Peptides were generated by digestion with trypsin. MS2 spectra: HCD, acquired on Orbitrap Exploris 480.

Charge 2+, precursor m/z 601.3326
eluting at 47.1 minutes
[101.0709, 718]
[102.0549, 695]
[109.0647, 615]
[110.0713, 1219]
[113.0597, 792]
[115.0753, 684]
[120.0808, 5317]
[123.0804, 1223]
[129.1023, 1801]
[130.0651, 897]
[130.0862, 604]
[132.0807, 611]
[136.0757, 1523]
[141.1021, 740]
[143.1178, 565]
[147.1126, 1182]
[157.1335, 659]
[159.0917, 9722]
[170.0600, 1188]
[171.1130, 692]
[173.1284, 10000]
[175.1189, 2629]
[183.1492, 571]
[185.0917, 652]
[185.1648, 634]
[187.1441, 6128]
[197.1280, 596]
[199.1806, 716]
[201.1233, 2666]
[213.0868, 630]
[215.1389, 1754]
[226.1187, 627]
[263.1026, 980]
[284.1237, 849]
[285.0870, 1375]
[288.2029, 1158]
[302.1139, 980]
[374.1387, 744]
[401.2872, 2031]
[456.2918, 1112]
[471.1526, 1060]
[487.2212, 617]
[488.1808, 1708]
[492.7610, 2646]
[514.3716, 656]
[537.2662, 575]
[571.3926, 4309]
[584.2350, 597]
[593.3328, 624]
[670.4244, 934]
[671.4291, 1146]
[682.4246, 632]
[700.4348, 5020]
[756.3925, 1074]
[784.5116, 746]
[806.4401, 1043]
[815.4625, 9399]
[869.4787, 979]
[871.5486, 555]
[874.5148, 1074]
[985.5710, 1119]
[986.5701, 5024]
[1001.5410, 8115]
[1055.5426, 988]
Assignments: 173.1284 -> a2 | 159.0917 -> Imm-W | 815.4625 -> y7 | 1001.5410 -> y8 | 700.4348 -> y6 | 571.3926 -> y5 | 201.1233 -> b2 | 492.7610 -> y8-NH3++ | 175.1189 -> y1 | 401.2872 -> y3 | 488.1808 -> internal-WDQ(deam)G | 288.2029 -> y2 | 302.1139 -> internal-WD | 171.1130 -> internal-GI | 514.3716 -> y4 | 143.1178 -> internal-GI-CO
Top hit: SLWDQ(deam)GIILR
How sure: 0.99
Modified residues: deamidation on Q5; Share of listed intensity explained: 52%; Bonds covered: 8 of 9; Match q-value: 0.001